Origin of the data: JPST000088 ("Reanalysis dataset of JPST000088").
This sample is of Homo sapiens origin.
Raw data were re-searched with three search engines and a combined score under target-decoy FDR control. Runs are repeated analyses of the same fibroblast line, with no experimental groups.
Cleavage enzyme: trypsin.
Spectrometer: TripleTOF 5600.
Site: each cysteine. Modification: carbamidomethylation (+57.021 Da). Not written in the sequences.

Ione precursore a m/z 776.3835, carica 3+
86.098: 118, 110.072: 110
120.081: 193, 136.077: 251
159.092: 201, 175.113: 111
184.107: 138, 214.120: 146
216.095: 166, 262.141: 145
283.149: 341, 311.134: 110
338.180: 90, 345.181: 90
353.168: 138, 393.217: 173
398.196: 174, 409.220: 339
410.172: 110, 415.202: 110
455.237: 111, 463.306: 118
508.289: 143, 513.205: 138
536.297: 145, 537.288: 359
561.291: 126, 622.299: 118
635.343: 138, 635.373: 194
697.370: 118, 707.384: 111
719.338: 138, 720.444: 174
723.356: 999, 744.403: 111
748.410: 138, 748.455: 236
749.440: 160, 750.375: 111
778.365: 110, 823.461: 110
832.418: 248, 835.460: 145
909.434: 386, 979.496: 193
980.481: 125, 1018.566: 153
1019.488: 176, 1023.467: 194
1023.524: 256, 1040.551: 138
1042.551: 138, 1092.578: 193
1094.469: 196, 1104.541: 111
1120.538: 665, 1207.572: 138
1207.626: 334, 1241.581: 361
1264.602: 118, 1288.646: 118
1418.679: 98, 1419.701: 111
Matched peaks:
723.356: y5
1120.538: y8
909.434: y6
537.288: y4
409.220: y3
136.077: immonium Y
159.092: immonium W
1023.467: y7
1092.578: b10
835.460: b8
513.205: int DPNW
635.343: b6
1207.572: b11
86.098: immonium L/I
110.072: immonium H
1418.679: b13
338.180: y2
Hits:
- GDILHVISQEDPNWWQAYR - 99%
Modifications: none
Elemental formula: C106H151N29O31
Error: +6.7 ppm
Explained intensity: 38%
Bond coverage: 10 of 18
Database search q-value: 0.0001
Organism: Homo sapiens